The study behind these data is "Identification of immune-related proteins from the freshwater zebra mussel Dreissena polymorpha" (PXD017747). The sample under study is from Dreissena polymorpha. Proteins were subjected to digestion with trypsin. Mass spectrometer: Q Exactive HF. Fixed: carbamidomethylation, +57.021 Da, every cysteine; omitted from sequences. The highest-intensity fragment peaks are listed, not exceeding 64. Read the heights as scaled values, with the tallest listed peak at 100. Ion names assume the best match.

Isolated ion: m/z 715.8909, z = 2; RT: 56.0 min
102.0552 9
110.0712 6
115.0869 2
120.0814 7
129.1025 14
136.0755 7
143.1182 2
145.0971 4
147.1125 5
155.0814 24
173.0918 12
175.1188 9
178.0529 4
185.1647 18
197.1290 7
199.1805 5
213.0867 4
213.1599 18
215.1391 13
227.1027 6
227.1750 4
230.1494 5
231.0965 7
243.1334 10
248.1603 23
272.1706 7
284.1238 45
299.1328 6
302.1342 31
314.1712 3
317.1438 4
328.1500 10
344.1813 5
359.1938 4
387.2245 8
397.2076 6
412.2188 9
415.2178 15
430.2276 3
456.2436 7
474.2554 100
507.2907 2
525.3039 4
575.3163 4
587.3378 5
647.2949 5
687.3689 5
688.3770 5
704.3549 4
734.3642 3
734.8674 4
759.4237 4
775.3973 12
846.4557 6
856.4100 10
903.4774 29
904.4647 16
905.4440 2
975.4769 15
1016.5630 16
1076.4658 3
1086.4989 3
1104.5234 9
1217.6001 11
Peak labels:
y1 +K 147.1125
y2 +T 248.1603
y4 +PE 474.2554
y5 +I 587.3378
y7 +AT 759.4237
y8 +S 846.4557
y9 +G 903.4774
y10 +L 1016.5630
b2 +AT 173.0918
b3 +E 302.1342
b4 +I 415.2178
y1-H2O 129.1025
y2-H2O 230.1494
y3-H2O 359.1938
y4-H2O 456.2436
b2-H2O 155.0814
b3-H2O 284.1238
b4-H2O 397.2076
a2 145.0971
a4 387.2245
internal TI-H2O 197.1290
internal IL-CO 199.1805
internal TE-H2O 213.0867
internal TI 215.1391
internal PE 227.1027
internal IL 227.1750
internal TE 231.0965
internal EI 243.1334
internal GSAT 317.1438
internal PET 328.1500
internal TEI 344.1813
imm E 102.0552
Peptide call: ATEILGSATIPETK (99%)
Matched intensity: 67%
Source protein: Uncharacterized protein (DPMN_031592, A0A9D4M2L8)
Taxon: Dreissena polymorpha
Observed mass: 1429.767 Da
Order not fixed by the main ion series: A1-T2, A8-T9, P11-E12